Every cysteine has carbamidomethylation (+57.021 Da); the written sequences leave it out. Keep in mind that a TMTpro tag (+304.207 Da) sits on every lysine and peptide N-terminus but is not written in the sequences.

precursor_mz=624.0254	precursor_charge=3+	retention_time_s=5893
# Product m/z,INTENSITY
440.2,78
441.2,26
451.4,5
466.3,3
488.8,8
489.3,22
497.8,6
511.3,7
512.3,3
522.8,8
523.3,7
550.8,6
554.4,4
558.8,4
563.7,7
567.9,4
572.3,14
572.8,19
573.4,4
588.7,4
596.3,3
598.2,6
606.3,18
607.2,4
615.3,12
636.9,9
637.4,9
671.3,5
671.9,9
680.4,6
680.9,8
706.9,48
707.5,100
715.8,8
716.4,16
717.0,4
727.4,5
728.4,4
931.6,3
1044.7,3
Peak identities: 440.2: y4+, 441.2: y4+ isotope, 511.3: y5+, 512.3: y5+ isotope, 522.8: b7++, 572.8: b8++, 598.2: y6+, 636.9: b9++, 671.9: b10-H2O++ or b10-NH3++, 680.4: b10++, 706.9: b11-H2O++, 716.4: b11++, 727.4: y7+, 931.6: b6+, 1044.7: b7+
Shortlist:
1) VDELLGLVESAPPAR (prob. 90%)
Formula: C77[13C]7H141N19[15N]2O26; Mass error: +0.6 ppm; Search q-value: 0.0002; Taxon: Streptomyces formicae; Neutral mass: 1869.054 Da

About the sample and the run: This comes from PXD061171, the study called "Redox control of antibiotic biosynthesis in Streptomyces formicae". Sample from Streptomyces formicae. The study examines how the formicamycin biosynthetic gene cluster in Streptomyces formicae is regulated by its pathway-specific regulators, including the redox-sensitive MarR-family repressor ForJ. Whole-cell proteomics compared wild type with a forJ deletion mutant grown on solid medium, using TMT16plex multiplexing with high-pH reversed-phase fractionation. Sample details: material: whole-cell biomass; medium: SFM agar; time: 5 days growth. Peptides were produced with trypsin as the protease. MS/MS on Orbitrap Eclipse, fragmentation by CID. Fragments were measured at unit resolution, so match them within 0.5 m/z.